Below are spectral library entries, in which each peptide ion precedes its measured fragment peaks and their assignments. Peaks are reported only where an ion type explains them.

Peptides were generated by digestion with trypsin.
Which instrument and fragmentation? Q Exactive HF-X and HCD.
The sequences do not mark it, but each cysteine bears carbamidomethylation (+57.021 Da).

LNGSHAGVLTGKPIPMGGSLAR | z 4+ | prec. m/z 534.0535
110.073 17 immonium H
175.121 21 y1
200.143 8 a2
211.111 10 b2-NH3
228.138 16 b2
246.159 14 y2
287.176 12 TGK internal
339.243 6 KPI internal
346.184 8 y7++
359.243 8 y3
394.714 41 y8++
446.274 12 y4
496.269 7 PIPMG internal
503.298 18 y5
509.253 9 b5
560.322 100 y6
616.847 7 b13++
637.316 15 b7
642.866 9 y13++
664.880 8 b14-NH3++
665.383 8 b14-NH3++ isotope
673.390 11 b14++
674.037 9 y21+++
691.364 33 y7
699.409 8 y14++
719.355 13 b8-NH3
736.383 28 b8
788.419 92 y8
849.470 8 b9
998.559 52 y10
Probability correct: 99%